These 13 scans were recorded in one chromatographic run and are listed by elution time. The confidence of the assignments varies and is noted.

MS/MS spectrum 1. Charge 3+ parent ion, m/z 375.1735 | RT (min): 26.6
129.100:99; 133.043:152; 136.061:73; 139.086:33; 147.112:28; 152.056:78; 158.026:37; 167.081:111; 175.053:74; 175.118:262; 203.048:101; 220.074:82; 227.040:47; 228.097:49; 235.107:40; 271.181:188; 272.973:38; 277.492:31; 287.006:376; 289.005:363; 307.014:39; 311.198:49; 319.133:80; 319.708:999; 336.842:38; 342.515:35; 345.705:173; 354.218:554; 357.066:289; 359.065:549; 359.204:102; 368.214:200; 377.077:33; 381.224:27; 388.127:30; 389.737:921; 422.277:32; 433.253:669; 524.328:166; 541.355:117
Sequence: C(+57.02)SAS(+79.97)PPLRR - 0.99
Explained intensity: 57%
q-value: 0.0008
Ion assignments: 175.118 = y1 | 541.355 = y4 | 271.181 = y4++ | 319.708 = y5++ | 524.328 = y4-NH3 | 311.198 = y5-NH3++ | 354.218 = y6-H3PO4++ | 389.737 = y7-H3PO4++ | 433.253 = y8-H3PO4++ | 388.127 = b4-H3PO4 | 133.043 = a1 | 220.074 = a2 | 342.515 = parent-H3PO4+++

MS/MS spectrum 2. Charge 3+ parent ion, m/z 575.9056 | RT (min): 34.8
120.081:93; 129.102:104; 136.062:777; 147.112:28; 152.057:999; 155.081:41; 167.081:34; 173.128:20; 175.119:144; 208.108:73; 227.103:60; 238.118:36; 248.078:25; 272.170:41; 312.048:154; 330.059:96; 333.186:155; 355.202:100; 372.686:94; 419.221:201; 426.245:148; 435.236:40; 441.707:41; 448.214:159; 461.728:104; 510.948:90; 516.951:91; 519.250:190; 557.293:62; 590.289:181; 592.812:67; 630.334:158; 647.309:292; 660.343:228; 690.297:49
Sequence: FLRGS(+79.97)SSS(+79.97)PGAADASR - 0.30; FLRGSS(+79.97)SS(+79.97)PGAADASR - 0.25; FLRGSSS(+79.97)S(+79.97)PGAADASR - 0.25; FLRGS(+79.97)SS(+79.97)SPGAADASR - 0.05
Ion assignments, taking the likeliest candidate: 175.119 = y1 | 333.186 = y3 | 448.214 = y4 | 519.250 = y5 | 590.289 = y6 | 647.309 = y7 | 372.686 = y8++ | 630.334 = b6-H3PO4 | 120.081 = imm. F

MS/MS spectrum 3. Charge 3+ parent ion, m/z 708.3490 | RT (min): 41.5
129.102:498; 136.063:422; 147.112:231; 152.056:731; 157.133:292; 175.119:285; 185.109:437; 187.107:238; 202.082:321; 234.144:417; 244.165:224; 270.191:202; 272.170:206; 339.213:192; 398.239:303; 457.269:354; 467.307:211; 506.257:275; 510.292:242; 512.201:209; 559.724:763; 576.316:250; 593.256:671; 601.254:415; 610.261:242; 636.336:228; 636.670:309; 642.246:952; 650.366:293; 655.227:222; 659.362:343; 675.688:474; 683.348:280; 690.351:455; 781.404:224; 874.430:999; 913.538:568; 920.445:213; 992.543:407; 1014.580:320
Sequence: RLS(+79.97)KPPFQTNPSPEMVSK - 0.85; RLSKPPFQT(+79.97)NPSPEMVSK - 0.05
Explained intensity: 28%
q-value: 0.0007
Ion assignments, taking the likeliest candidate: 147.112 = y1 | 234.144 = y2 | 690.351 = y6 | 874.430 = y8 | 270.191 = b2 | 129.102 = y1-H2O | 339.213 = b3-H3PO4 | 467.307 = b4-H3PO4 | 576.316 = b10-H3PO4++ | 781.404 = b14-H3PO4++ | 675.688 = parent-H3PO4+++

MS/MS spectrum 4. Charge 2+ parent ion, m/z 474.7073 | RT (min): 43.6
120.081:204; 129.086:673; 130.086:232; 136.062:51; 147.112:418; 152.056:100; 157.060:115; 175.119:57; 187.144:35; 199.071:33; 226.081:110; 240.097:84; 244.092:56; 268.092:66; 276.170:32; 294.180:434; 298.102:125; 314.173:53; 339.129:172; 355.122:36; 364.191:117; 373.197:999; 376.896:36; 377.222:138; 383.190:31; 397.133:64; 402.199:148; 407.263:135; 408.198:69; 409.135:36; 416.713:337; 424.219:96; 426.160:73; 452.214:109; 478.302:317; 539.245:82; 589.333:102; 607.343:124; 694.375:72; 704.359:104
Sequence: SS(+79.97)SEALFK - 0.70; S(+79.97)SSEALFK - 0.25
Ion assignments, taking the likeliest candidate: 147.112 = y1 | 294.180 = y2 | 407.263 = y3 | 478.302 = y4 | 607.343 = y5 | 694.375 = y6 | 130.086 = y1-NH3 | 276.170 = y2-H2O | 589.333 = y5-H2O | 157.060 = b2-H3PO4 | 244.092 = b3-H3PO4 | 120.081 = imm. F

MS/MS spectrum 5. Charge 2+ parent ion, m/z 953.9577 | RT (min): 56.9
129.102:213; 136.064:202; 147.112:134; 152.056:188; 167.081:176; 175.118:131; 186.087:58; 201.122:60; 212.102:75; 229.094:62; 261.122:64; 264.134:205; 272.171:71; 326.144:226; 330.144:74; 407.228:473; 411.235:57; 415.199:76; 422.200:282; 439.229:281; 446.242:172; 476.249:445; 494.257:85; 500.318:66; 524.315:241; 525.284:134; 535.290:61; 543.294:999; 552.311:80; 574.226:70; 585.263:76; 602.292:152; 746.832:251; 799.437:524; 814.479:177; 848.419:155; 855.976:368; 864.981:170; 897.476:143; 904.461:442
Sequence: IPGGNIYIS(+79.97)PLKS(+79.97)PYK - 0.80; IPGGNIY(+79.97)ISPLKS(+79.97)PYK - 0.05
Ion assignments, taking the likeliest candidate: 147.112 = y1 | 407.228 = y3 | 574.226 = y4 | 439.229 = b5 | 552.311 = b6 | 129.102 = y1-H2O | 476.249 = y4-H3PO4 | 814.479 = y7-H3PO4 | 848.419 = y15-H3PO4++ | 422.200 = b5-NH3 | 535.290 = b6-NH3 | 897.476 = b9-H3PO4 | 411.235 = a5 | 524.315 = a6 | 212.102 = PGG internal | 229.094 = GGN internal | 326.144 = PGGN internal | 602.292 = PGGNIY internal

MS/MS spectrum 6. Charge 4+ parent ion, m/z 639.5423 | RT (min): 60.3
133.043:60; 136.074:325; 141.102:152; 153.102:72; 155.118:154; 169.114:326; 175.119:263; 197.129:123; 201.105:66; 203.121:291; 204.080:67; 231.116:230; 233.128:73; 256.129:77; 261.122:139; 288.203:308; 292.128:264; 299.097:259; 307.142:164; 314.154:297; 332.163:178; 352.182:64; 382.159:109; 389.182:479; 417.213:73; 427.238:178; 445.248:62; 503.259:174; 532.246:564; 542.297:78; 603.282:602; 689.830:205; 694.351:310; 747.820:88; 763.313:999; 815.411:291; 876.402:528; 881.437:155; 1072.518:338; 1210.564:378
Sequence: VMTIPYQPMPASS(+79.97)PVIC(+57.02)AGGQDR - 0.75; VMTIPYQPMPAS(+79.97)SPVIC(+57.02)AGGQDR - 0.20
Ion assignments, taking the likeliest candidate: 175.119 = y1 | 532.246 = y5 | 603.282 = y6 | 763.313 = y7 | 382.159 = y7++ | 876.402 = y8 | 1072.518 = y10 | 747.820 = y14++ | 231.116 = b2 | 332.163 = b3 | 445.248 = b4 | 542.297 = b5 | 314.154 = b3-H2O | 427.238 = b4-H2O | 815.411 = b7-H2O | 203.121 = a2 | 197.129 = PV internal | 233.128 = PY-CO internal | 256.129 = PAS internal | 261.122 = PY internal | 292.128 = YQ internal | 389.182 = PYQ internal | 133.043 = imm. C(cam) | 136.074 = imm. Y

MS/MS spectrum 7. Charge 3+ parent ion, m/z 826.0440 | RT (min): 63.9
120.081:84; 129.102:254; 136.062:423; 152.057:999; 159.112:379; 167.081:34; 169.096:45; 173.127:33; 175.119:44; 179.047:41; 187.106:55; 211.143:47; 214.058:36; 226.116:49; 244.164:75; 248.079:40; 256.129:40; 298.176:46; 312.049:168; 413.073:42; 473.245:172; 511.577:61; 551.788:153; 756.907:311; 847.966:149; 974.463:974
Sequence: SVS(+79.97)TDNLS(+79.97)PSLLKPFQEGPSGR - 0.45; S(+79.97)VSTDNLS(+79.97)PSLLKPFQEGPSGR - 0.30; SVST(+79.97)DNLS(+79.97)PSLLKPFQEGPSGR - 0.15
Ion assignments, taking the likeliest candidate: 175.119 = y1 | 473.245 = y5 | 974.463 = y9 | 551.788 = y10++ | 756.907 = y14++ | 187.106 = b2 | 847.966 = y16-H3PO4++ | 169.096 = b2-H2O | 256.129 = b3-H3PO4 | 159.112 = a2 | 298.176 = PSL internal | 120.081 = imm. F

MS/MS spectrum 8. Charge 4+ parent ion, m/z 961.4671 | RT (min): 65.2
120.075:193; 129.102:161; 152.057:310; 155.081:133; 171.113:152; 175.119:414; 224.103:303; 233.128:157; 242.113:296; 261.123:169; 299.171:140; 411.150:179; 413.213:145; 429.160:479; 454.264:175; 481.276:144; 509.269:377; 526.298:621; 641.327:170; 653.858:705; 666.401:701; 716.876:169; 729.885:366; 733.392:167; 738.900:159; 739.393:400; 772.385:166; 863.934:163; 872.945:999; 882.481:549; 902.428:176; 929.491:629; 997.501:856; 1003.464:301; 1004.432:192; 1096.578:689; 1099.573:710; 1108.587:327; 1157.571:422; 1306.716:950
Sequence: GIQNIDPESDPYVTPGSVLGGTATS(+79.97)PIVDTDHQLLR - 0.60; GIQNIDPESDPYVTPGSVLGGTAT(+79.97)SPIVDTDHQLLR - 0.15; GIQNIDPESDPYVTPGS(+79.97)VLGGTATSPIVDTDHQLLR - 0.10; GIQNIDPESDPYVTPGSVLGGT(+79.97)ATSPIVDTDHQLLR - 0.05
Ion assignments, taking the likeliest candidate: 175.119 = y1 | 666.401 = y5 | 882.481 = y7 | 997.501 = y8 | 1096.578 = y9 | 1306.716 = y11 | 653.858 = y11++ | 902.428 = y16++ | 1157.571 = y22++ | 171.113 = b2 | 299.171 = b3 | 413.213 = b4 | 526.298 = b5 | 641.327 = b6 | 738.900 = y13-H3PO4++ | 1108.587 = y22-H3PO4++ | 509.269 = b5-NH3 | 155.081 = PG internal | 224.103 = PGS-H2O internal | 233.128 = PY-CO internal | 242.113 = PGS internal | 261.123 = PY internal | 429.160 = DPES internal | 454.264 = PGSVL internal

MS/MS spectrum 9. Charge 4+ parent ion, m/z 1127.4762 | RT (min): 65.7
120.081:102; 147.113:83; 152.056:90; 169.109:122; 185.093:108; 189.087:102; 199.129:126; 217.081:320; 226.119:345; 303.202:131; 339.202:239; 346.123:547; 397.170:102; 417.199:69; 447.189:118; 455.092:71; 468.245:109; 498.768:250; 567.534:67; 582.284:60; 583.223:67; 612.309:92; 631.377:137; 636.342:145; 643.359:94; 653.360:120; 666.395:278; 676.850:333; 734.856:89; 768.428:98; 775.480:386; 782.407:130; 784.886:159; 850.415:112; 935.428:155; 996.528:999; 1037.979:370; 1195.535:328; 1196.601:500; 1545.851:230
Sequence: LSNPQIEWQNS(+79.97)TIDS(+79.97)EDGEQFDNMTDGVAEPMHGSLAGVK - 0.45; LSNPQIEWQNS(+79.97)T(+79.97)IDSEDGEQFDNMTDGVAEPMHGSLAGVK - 0.20; LSNPQIEWQNST(+79.97)IDS(+79.97)EDGEQFDNMTDGVAEPMHGSLAGVK - 0.20
Ion assignments, taking the likeliest candidate: 147.113 = y1 | 303.202 = y3 | 631.377 = y7 | 768.428 = y8 | 996.528 = y10 | 498.768 = y10++ | 1196.601 = y12 | 676.850 = y14++ | 784.886 = y16++ | 850.415 = y17++ | 1195.535 = y23++ | 653.360 = b6 | 782.407 = b7 | 636.342 = b6-NH3 | 189.087 = TD-CO internal | 217.081 = TD internal | 226.119 = PQ internal | 339.202 = PQI internal | 468.245 = PQIE internal | 120.081 = imm. F

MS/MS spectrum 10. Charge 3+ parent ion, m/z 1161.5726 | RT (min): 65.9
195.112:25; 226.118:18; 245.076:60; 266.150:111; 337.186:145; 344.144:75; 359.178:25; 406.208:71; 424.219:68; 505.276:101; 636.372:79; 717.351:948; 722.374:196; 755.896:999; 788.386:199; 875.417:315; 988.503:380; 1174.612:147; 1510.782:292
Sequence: DEVVS(+79.97)PLPSALQGPSGSLSAPPAASVISAPPSSSSR - 0.70; DEVVSPLPSALQGPSGS(+79.97)LSAPPAASVISAPPSSSSR - 0.05; DEVVSPLPSALQGPS(+79.97)GSLSAPPAASVISAPPSSSSR - 0.05
Ion assignments, taking the likeliest candidate: 717.351 = y7 | 359.178 = y7++ | 788.386 = y8 | 875.417 = y9 | 988.503 = y10 | 1174.612 = y12 | 1510.782 = y16 | 755.896 = y16++ | 245.076 = b2 | 344.144 = b3 | 722.374 = b7-H3PO4 | 195.112 = PP internal | 266.150 = APP internal | 337.186 = APPA internal | 424.219 = PPAAS internal

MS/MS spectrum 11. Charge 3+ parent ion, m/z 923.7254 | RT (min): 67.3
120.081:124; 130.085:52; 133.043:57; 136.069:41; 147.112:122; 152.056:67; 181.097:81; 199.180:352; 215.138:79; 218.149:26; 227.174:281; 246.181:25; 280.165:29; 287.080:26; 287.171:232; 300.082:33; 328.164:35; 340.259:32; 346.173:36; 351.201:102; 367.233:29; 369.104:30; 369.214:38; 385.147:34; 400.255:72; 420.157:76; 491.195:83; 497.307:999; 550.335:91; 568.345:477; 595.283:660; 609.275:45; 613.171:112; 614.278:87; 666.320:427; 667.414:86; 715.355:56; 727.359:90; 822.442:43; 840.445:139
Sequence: LILTDSGS(+79.97)APTFC(+57.02)SDDEDVAPLS(+79.97)AK - 0.25; LILTDS(+79.97)GSAPTFC(+57.02)SDDEDVAPLS(+79.97)AK - 0.25; LILT(+79.97)DSGSAPTFC(+57.02)SDDEDVAPLS(+79.97)AK - 0.20; LILTDSGSAPTFC(+57.02)S(+79.97)DDEDVAPLS(+79.97)AK - 0.10
Ion assignments, taking the likeliest candidate: 147.112 = y1 | 218.149 = y2 | 385.147 = y3 | 595.283 = y5 | 666.320 = y6 | 227.174 = b2 | 340.259 = b3 | 130.085 = y1-NH3 | 287.171 = y3-H3PO4 | 400.255 = y4-H3PO4 | 497.307 = y5-H3PO4 | 568.345 = y6-H3PO4 | 667.414 = y7-H3PO4 | 840.445 = b9-H3PO4 | 199.180 = a2 | 215.138 = LT internal | 328.164 = PTF-H2O internal | 346.173 = PTF internal | 120.081 = imm. F | 133.043 = imm. C(cam)

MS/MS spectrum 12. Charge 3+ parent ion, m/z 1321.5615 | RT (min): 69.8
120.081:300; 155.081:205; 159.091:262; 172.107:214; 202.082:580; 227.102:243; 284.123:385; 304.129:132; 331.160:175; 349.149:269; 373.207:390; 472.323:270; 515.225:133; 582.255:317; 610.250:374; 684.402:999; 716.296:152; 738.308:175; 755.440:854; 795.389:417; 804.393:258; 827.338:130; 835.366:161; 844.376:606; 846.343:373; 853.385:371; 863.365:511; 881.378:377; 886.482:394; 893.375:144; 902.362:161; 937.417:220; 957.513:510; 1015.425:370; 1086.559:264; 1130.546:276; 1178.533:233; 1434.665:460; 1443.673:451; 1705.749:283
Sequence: SNFSSGPGFPEYGYPADTVWPAMEQVS(+79.97)SRPTS(+79.97)PEK - 0.35; SNFSSGPGFPEYGYPADTVWPAMEQVSS(+79.97)RPTS(+79.97)PEK - 0.15
Ion assignments, taking the likeliest candidate: 373.207 = y3 | 738.308 = y6 | 902.362 = y15++ | 202.082 = b2 | 349.149 = b3 | 881.378 = b9 | 1705.749 = y15-H3PO4 | 853.385 = y15-H3PO4++ | 893.375 = y15-H2O++ | 716.296 = b8-H2O | 863.365 = b9-H2O | 284.123 = PAD internal | 610.250 = PEYGY internal | 120.081 = imm. F | 159.091 = imm. W

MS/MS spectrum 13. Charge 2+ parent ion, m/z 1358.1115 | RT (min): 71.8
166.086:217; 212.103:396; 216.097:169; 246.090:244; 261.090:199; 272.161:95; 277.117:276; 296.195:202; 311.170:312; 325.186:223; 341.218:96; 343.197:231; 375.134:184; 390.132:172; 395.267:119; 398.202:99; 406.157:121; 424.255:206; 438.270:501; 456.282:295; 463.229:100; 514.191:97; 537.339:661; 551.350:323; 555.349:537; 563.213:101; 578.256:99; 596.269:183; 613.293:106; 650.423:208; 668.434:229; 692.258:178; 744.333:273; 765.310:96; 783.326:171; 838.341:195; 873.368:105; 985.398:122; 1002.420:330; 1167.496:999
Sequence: IVTVAAISQDSNPAT(+79.97)PNVSTNMEEF - 0.30; IVTVAAISQDS(+79.97)NPATPNVSTNMEEF - 0.25
Ion assignments, taking the likeliest candidate: 166.086 = y1 | 1167.496 = y10 | 555.349 = b6 | 668.434 = b7 | 277.117 = y2-H2O | 406.157 = y3-H2O | 296.195 = b3-H2O | 395.267 = b4-H2O | 537.339 = b6-H2O | 650.423 = b7-H2O | 272.161 = TVA internal | 311.170 = PNV internal | 343.197 = TVAA internal | 375.134 = NME internal | 390.132 = MEE internal | 398.202 = PNVS internal | 613.293 = PNVSTN internal

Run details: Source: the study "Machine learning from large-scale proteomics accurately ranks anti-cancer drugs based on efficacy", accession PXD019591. This sample is of Homo sapiens origin. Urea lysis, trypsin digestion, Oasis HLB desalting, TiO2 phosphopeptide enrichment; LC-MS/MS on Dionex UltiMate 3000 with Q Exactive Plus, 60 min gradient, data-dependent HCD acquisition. The peptides result from digestion with trypsin. For these measurements the instrument was Q Exactive Plus.